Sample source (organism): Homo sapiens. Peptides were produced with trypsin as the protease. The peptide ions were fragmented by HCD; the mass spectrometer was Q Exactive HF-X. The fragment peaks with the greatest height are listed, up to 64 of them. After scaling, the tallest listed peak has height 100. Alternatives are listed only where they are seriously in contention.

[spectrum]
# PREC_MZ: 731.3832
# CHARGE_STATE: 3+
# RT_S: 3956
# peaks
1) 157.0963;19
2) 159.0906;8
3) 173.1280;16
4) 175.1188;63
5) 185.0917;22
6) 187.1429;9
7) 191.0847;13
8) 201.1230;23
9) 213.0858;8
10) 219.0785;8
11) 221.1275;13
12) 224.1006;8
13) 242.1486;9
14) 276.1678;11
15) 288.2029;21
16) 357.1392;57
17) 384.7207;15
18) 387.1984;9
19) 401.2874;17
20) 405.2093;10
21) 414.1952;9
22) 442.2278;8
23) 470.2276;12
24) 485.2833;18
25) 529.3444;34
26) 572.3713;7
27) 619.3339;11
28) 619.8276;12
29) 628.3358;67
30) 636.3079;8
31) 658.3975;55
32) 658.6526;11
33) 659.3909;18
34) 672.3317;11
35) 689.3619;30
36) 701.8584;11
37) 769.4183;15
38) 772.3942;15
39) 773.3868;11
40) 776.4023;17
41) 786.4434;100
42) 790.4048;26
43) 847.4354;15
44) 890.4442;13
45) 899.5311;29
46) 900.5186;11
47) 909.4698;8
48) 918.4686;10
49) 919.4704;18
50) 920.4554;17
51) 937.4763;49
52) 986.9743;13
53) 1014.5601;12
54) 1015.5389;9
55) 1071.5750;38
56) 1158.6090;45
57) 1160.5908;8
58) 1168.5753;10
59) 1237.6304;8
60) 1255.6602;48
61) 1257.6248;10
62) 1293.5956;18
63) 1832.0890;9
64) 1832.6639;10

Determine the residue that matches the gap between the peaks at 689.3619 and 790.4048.
Peak-to-peak difference 101.0429; matches threonine (T), residue mass 101.0477.

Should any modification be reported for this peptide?
None.

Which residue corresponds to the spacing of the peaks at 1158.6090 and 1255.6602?
Spacing 97.0512 -> proline (P), residue mass 97.0528.

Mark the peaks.
175.1188: y1; 288.2029: y2; 401.2874: y3; 529.3444: y4; 786.4434: y6; 899.5311: y7; 1014.5601: y8; 1071.5750: y9; 1158.6090: y10; 1255.6602: y11; 628.3358: y11^2+; 701.8584: y12^2+; 276.1678: b2; 405.2093: b3; 689.3619: b6; 790.4048: b7; 937.4763: b8; 1293.5956: b12; 769.4183: y6-NH3; 384.7207: y6-H2O^2+; 619.3339: y11-H2O^2+; 619.8276: y11-NH3^2+; 387.1984: b3-H2O; 672.3317: b6-NH3; 772.3942: b7-H2O; 773.3868: b7-NH3; 919.4704: b8-H2O; 920.4554: b8-NH3; 157.0963: int. GV; 173.1280: int. VT-CO; 185.0917: int. PS; 201.1230: int. VT; 242.1486: int. IQ; 357.1392: int. PSGD; 414.1952: int. EQGV

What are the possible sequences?
FKEQGVTFPSGDIQEQLIR
Reliability: 99%
Not ruled out: nothing close

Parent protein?
Fatty acid synthase (FASN, P49327), residues 256 to 274.

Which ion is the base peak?
m/z 786.4434 corresponds to y6, i.e. the last 6 residues (QEQLIR), charge 1+.

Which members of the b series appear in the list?
b2, b3, b6, b7, b8 and b12.

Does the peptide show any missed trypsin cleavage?
1, located after K2.